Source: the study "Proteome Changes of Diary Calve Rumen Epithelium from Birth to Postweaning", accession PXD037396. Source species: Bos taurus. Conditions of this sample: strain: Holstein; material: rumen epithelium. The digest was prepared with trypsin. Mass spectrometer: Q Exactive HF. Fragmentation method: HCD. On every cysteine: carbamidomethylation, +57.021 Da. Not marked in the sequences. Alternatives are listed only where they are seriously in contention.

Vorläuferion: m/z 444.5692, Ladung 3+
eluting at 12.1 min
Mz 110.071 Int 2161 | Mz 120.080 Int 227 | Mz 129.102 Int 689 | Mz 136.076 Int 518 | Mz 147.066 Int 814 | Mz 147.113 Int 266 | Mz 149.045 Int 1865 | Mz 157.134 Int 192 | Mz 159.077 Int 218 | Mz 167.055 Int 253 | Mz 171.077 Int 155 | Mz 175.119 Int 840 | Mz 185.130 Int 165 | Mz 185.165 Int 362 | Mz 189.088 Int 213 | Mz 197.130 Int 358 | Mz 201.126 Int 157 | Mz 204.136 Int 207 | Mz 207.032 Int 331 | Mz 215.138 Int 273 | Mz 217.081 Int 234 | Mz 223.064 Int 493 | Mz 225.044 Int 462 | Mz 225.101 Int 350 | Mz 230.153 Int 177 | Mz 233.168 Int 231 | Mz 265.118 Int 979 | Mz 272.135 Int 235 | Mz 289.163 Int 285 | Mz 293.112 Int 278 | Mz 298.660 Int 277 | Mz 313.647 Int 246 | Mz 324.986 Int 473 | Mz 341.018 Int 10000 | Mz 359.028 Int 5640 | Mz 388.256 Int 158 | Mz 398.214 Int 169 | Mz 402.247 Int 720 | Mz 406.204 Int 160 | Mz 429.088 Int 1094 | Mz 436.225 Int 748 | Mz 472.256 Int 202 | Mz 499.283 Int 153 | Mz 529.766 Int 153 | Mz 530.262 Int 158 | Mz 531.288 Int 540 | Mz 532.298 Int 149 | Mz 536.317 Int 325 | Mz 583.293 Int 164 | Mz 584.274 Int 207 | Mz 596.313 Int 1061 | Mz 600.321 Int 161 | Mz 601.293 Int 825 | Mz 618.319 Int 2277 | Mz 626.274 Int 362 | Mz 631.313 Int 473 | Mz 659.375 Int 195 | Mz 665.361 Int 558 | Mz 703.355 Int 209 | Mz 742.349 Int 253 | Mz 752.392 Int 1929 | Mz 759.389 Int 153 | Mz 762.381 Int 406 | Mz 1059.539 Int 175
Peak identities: y1 (175.119), y2-NH3 (272.135), y2 (289.163), y3 (402.247), b4 (472.256), y4 (531.288), b5-H2O (583.293), b5-NH3 (584.274), b5 (601.293), y5 (618.319)
Suggested sequence: NTKQEISEINR, 90%
Modified residues: none
Error: +1.3 ppm
Share of listed intensity explained: 14%
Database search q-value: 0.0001
Order not shown by the fragments: N1-Q4